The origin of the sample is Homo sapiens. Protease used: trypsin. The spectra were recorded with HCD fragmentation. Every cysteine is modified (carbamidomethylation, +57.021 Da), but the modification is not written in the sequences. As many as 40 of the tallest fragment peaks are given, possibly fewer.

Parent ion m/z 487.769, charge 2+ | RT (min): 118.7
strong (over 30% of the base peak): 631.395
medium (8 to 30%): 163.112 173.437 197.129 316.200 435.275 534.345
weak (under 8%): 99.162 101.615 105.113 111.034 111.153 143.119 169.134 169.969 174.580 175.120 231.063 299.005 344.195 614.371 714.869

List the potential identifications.
DDIPVFLR
Reliability: very high, 99%
Runners-up: none

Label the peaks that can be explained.
169.134 [int. PV-CO], 175.120 [y1], 197.129 [int. PV], 231.063 [b2], 316.200 [y5++], 435.275 [y3], 534.345 [y4], 614.371 [y5-NH3], 631.395 [y5]

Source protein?
Ataxin-10 (ATXN10, Q9UBB4), residues 263 to 270.

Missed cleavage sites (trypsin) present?
Missed cleavages: none.

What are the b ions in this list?
b2.